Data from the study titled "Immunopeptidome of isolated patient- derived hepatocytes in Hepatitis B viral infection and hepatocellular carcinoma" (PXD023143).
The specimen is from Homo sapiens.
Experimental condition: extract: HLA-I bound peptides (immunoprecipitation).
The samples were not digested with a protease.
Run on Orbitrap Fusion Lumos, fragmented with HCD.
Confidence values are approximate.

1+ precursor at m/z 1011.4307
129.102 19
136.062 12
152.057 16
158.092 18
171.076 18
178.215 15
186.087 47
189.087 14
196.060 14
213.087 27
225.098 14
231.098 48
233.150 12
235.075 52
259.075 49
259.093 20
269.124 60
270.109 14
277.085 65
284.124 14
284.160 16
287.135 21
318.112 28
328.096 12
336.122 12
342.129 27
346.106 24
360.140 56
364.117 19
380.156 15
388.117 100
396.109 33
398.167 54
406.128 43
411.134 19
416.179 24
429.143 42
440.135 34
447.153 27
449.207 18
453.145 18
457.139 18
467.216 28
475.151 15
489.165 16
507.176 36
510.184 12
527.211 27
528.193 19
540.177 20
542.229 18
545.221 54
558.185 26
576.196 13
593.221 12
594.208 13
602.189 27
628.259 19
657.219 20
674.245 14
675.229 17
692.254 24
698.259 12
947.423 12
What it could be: {"NATEEM[+15.9949]STL": "99%"}
Modified residues: oxidation on M6; Molecular formula: C39H66N10O19S; Monoisotopic mass: 1010.4226 Da; Precursor error: +0.8 ppm; Intensity explained: 45%; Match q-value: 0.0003; Taxon: Homo sapiens; Observed mass: 1010.423 Da; Residues whose order the peaks leave open: N1-A2, T8-L9
Fragment annotation: {"a2": 158.092, "b2": 186.087, "y2": 233.150, "b3": 287.135, "M[+15.9949]ST-H2O internal": 318.112, "M[+15.9949]ST internal": 336.122, "TEE-H2O internal": 342.129, "EM[+15.9949]S-H2O internal": 346.106, "TEE internal": 360.140, "EM[+15.9949]S internal": 364.117, "EEM[+15.9949]-H2O internal": 388.117, "b4-H2O": 398.167, "EEM[+15.9949] internal": 406.128, "b4": 416.179, "y4-H2O": 449.207, "y4": 467.216, "TEEM[+15.9949] internal": 507.176, "b5-H2O": 527.211, "b5-NH3": 528.193, "b5": 545.221, "b6-CH4SO": 628.259, "b6-H2O": 674.245, "b6-NH3": 675.229, "b6": 692.254}